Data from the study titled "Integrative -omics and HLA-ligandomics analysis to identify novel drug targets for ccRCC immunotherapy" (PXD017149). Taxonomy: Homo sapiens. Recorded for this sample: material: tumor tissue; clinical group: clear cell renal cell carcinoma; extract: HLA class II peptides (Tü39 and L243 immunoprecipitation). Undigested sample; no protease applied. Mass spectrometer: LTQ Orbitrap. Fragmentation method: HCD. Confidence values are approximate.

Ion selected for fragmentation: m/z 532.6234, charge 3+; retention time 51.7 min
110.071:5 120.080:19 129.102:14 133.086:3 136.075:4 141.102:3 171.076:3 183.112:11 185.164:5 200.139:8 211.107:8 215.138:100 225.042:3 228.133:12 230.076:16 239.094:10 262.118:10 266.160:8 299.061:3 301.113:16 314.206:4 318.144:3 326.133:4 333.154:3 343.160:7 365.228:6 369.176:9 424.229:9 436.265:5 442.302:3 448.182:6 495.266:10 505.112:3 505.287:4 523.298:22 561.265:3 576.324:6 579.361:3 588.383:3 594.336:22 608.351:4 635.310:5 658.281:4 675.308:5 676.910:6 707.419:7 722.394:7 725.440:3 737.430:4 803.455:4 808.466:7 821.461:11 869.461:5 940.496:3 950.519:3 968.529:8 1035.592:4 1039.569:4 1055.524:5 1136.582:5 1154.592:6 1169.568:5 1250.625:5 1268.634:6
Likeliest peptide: INDAFNLASAHKVPV (confidence 99%)
Elemental formula: C72H114N20O21; Calculated monoisotopic mass: 1594.8467 Da; Precursor mass error: +1.0 ppm; Bond coverage: 10 of 14; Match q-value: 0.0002; Species: Homo sapiens; Stretches of unproven order: I1-N2, A4-F5, S9-A10, P14-V15
What each peak is: {"y2": 215.138, "imm F": 120.080, "internal-NDA": 301.113, "b2": 228.133, "internal-SAHK": 424.229, "a2": 200.139, "b2-NH3": 211.107, "b3": 343.160, "y8": 808.466, "internal-NDAF": 448.182, "internal-HKV": 365.228, "internal-AHKV": 436.265, "b6": 675.308, "imm H": 110.071, "y3": 314.206, "y7": 737.430, "b3-NH3": 326.133, "b6-NH3": 658.281, "y10": 1035.592, "b5": 561.265, "y5": 579.361, "internal-AFN": 333.154, "y4": 442.302}